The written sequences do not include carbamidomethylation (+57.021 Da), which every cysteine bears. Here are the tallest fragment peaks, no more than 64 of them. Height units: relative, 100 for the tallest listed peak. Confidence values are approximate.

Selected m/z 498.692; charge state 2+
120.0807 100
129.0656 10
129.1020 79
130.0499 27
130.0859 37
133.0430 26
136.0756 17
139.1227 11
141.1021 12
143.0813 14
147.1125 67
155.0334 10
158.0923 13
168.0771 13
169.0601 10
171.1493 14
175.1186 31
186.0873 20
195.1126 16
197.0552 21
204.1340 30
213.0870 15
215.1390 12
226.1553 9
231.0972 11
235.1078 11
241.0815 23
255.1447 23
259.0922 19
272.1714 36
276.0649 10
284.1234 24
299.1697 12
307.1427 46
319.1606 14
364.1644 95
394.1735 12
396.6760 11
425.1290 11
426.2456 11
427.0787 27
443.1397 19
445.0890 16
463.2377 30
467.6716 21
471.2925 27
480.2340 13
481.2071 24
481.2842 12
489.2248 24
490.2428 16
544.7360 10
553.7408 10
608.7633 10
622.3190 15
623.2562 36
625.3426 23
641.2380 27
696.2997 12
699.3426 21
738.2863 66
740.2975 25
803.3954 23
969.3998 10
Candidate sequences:
1. (fo)-TEDCVGCK (medium)
2. T(fo)EDCVGCK (very low)
The doubt is over which residue is modified.
Precursor neutral mass: 995.369 Da
Fragment ions under the best match:
* 147.1125 = y(1)
* 307.1427 = y(2)
* 364.1644 = y(3)
* 463.2377 = y(4)
* 623.2562 = y(5)
* 738.2863 = y(6)
* 130.0499 = b(1)
* 259.0922 = b(2)
* 129.1020 = y(1)-H2O
* 130.0859 = y(1)-NH3
* 241.0815 = b(2)-H2O
* 231.0972 = a(2)
* 133.0430 = immonium C(cam)

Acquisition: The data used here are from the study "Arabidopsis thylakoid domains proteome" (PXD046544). Taxon: Arabidopsis thaliana. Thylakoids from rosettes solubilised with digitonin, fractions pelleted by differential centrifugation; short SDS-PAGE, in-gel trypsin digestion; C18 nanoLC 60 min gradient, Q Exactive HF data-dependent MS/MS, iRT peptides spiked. Experimental condition: strain: Col-0; genotype: wild type; material: thylakoid stroma lamellae fraction. Proteolytic enzyme: trypsin. Fragmentation method: HCD.